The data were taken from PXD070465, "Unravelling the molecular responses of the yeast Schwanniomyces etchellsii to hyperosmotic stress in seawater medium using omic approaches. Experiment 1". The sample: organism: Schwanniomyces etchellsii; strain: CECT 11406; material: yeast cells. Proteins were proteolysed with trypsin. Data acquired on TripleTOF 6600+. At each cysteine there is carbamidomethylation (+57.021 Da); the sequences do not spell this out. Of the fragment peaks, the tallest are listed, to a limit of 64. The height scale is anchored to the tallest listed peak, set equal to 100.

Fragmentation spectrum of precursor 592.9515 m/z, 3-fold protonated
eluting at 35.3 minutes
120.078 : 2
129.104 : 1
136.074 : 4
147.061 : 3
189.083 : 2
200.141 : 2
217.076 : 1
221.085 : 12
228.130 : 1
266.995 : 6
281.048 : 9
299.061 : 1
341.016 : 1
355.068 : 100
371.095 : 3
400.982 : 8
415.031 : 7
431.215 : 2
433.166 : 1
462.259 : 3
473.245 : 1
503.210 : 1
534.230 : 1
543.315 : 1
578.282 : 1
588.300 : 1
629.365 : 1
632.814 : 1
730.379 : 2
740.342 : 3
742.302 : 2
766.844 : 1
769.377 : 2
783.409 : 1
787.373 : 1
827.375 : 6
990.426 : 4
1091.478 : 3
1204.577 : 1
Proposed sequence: NLVDMLTYSYDSVEK
Confidence: strong
Chemical formula: C78H121N17O28S | Explained intensity: 14% | Bond coverage: 7 of 14
Peak labels:
* 462.259 = y4
* 740.342 = y6
* 827.375 = y7
* 990.426 = y8
* 1091.478 = y9
* 1204.577 = y10
* 228.130 = b2
* 766.844 = y13-NH3++
* 769.377 = b7-H2O
* 200.141 = a2
* 136.074 = imm(Y)